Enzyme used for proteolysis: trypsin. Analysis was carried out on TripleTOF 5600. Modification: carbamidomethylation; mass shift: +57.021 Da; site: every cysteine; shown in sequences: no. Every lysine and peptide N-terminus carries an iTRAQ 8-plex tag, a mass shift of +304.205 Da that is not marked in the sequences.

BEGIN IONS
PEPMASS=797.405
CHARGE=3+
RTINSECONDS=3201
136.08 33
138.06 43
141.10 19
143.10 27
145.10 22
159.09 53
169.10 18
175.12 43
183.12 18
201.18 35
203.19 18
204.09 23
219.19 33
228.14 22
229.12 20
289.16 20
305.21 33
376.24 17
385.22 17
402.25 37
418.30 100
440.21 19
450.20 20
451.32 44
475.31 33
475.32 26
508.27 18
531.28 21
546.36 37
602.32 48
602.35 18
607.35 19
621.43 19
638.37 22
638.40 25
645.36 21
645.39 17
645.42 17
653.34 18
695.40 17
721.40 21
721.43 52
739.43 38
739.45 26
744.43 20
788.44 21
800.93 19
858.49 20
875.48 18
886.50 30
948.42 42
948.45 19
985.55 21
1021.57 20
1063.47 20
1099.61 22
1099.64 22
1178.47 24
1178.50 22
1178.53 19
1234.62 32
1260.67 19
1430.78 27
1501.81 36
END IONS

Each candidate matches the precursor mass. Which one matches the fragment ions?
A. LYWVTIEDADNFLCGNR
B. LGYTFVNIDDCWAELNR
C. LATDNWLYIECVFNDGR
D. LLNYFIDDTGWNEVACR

B fits best. Looking at matched b and y ions, we get 3 for A, 15 for B, 2 for C and 3 for D.

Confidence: confident
Peak assignments: 418.30 b1 | 159.09 Imm-W | 721.43 b4-H2O | 602.32 y5 | 175.12 y1 | 948.42 y7 | 739.43 b4 | 402.25 y3 | 886.50 b5 | 475.32 b2 | 1178.50 y9 | 638.37 b3 | 1099.61 b7 | 531.28 y4 | 985.55 b6 | 289.16 y2 | 1063.47 y8 | 385.22 y3-NH3